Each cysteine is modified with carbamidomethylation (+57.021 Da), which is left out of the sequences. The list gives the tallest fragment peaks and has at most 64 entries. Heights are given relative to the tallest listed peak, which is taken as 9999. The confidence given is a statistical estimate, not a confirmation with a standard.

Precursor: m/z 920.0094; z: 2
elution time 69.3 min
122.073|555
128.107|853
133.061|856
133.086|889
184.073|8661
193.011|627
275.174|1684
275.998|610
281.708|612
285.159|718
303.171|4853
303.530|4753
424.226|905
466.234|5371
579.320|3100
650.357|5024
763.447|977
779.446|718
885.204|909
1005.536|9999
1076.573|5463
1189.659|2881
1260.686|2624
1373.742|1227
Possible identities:
- [Acetyl]-LFYLALAPELFGTVSR [40%]
- none of these [60%]
Observed mass: 1838.004 Da
Fragment ions: 128.107 [a1]; 275.174 [a2]; 285.159 [b2-H2O]; 303.171 [b2]; 424.226 [internal FYL]; 466.234 [b3]; 579.320 [b4]; 650.357 [b5]; 763.447 [b6]; 779.446 [y7]; 1005.536 [y9]; 1076.573 [y10]; 1189.659 [y11]; 1260.686 [y12]

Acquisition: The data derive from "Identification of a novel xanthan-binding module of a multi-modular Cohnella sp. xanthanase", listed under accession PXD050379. organism=Cohnella sp. The proteins were cleaved with trypsin. Setup: Q Exactive HF, HCD.